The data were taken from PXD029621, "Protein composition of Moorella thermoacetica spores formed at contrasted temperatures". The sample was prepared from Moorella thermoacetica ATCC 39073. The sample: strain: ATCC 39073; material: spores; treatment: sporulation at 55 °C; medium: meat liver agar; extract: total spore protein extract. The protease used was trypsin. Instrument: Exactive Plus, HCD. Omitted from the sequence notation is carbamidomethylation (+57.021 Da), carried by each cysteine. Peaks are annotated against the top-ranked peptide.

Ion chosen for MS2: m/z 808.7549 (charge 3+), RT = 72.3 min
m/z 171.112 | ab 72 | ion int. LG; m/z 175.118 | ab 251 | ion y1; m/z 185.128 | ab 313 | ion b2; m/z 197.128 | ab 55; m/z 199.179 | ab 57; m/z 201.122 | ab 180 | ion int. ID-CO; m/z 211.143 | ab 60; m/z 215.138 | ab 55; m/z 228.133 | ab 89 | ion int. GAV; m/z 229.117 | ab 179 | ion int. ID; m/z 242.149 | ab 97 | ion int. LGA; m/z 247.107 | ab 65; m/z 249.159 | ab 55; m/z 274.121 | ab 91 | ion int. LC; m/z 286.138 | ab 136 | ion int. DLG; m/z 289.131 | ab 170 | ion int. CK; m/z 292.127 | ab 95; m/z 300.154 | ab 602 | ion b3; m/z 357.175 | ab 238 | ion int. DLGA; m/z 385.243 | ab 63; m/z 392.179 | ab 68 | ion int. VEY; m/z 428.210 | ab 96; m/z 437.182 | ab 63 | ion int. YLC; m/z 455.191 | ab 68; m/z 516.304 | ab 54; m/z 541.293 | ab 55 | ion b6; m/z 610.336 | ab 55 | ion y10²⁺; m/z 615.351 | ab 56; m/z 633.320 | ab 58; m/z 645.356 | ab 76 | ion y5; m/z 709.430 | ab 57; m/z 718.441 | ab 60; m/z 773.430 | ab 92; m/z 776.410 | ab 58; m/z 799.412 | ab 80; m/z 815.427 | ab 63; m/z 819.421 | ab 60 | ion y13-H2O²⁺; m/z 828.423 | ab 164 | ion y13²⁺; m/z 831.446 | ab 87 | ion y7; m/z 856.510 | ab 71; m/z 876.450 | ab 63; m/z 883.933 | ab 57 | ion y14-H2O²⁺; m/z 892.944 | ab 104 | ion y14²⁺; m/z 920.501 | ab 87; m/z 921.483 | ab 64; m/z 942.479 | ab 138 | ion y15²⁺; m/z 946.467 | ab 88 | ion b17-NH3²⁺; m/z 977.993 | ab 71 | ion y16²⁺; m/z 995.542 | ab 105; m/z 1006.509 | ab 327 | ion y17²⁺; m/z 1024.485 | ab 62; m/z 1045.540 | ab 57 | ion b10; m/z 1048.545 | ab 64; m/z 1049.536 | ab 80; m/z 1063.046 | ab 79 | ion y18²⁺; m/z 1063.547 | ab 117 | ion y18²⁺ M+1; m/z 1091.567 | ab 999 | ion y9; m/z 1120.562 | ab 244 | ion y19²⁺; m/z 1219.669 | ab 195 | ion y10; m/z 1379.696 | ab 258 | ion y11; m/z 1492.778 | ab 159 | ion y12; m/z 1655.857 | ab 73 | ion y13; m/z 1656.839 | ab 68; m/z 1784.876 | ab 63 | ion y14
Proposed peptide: AIDLGAVEYLCKPYSVEELVR, 99%
Chemical formula: C109H174N26O34S
Matched intensity: 76%
Backbone bonds with an ion: 14 of 20